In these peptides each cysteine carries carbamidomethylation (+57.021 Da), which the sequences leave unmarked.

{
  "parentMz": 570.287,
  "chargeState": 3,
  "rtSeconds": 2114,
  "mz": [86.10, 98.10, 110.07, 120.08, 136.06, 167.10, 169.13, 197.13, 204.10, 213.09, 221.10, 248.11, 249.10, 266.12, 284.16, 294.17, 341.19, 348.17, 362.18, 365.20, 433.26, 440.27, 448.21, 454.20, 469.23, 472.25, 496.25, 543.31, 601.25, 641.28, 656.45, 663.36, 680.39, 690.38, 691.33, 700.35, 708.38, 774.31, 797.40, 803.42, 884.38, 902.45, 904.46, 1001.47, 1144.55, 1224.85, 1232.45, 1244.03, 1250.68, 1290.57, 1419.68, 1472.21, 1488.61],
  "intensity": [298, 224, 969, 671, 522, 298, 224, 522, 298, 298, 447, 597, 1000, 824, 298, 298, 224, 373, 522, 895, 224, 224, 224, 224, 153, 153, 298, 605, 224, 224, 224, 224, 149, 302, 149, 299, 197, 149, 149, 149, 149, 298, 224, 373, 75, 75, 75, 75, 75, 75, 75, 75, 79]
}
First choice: QHVPVFVSDEMVGHK [high]
Theoretical neutral mass: 1707.8403 Da | Bond coverage: 7 of 14 | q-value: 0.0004 | Measured neutral mass: 1707.839 Da
Fragment assignments: 110.07 -> immonium H | 120.08 -> immonium F | 169.13 -> int VP-CO | 197.13 -> int VP | 248.11 -> b2-H2O | 249.10 -> b2-NH3 | 266.12 -> b2 | 284.16 -> y2 | 341.19 -> y3 | 348.17 -> b3-NH3 | 365.20 -> b3 | 433.26 -> int HVPV | 440.27 -> y4 | 496.25 -> b9-H2O++ | 543.31 -> b5-H2O | 680.39 -> a6 | 690.38 -> b6-H2O | 691.33 -> b6-NH3 | 700.35 -> y6 | 708.38 -> b6 | 884.38 -> y8-H2O | 1001.47 -> y9

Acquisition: Phosphopeptide enrichment by HAMMOC (hydroxy acid-modified metal oxide chromatography) followed by LC-MS/MS; some runs analyse a precipitate fraction. Protease used: trypsin.